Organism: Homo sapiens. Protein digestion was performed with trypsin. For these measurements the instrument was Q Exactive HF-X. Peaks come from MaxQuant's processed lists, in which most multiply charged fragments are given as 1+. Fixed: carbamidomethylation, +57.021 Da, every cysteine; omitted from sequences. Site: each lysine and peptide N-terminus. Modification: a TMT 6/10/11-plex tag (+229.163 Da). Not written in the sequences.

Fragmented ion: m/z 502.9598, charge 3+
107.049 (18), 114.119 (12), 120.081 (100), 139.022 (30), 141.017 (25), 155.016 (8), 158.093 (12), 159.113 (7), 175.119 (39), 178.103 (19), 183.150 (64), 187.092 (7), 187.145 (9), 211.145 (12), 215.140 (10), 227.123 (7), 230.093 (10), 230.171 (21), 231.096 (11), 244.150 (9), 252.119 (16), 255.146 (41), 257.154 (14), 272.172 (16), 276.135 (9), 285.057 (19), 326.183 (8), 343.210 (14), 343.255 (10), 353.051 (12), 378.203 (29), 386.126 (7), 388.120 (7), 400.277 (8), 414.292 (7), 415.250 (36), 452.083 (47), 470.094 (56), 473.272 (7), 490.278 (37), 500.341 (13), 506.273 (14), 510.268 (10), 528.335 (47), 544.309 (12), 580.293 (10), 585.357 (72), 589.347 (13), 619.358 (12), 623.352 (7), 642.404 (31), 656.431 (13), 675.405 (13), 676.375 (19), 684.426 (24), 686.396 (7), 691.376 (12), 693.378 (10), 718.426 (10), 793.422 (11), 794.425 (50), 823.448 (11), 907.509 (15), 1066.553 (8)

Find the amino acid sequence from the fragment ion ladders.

The neutral mass calculated from the precursor m/z 502.9598 and charge 3+ is 1505.858 Da.

y series, read from the C-terminus, beginning at water plus a proton (19.018):
y1 175.119: +156.101 = R
y2 272.172: +97.053 = P
y3 343.210: +71.038 = A
y4 490.278: +147.068 = F
y5 589.347: +99.069 = V
y6 676.375: +87.028 = S
y7 823.448: +147.073 = F
MH+ - last y ion: 683.42 = a stretch of undetermined residues

From a start of one proton (1.007), the b ions read from the N-terminal end:
b2 415.250: +414.243 = possibly A + N, or G + Q, after taking off the terminal +229.16
b3 528.335: +113.085 = L/I
b4 585.357: +57.022 = G
b5 684.426: +99.069 = V

These steps get as far as <gap 414.243>LGVFSVFAPR, leaving the gaps open. I and L are not distinguished.

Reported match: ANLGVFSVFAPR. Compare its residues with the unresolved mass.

Gap 414.243 -> (tmt)-AN (414.243)
Total: 1505.856 Da calculated, 1505.858 Da from the precursor.

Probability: 99%
Assigned peaks:
F immonium 120.08
b4+ 585.36
b3+ 528.34
y2-NH3+ 255.15
y1+ 175.12
y4+ 490.28
b2+ 415.25
b5+ 684.43
tag ion 230.17
y6+ 676.38
y2+ 272.17
y3+ 343.21
a3+ 500.34
a5+ 656.43
y5+ 589.35
y1-NH3+ 158.09
y7+ 823.45
y3-NH3+ 326.18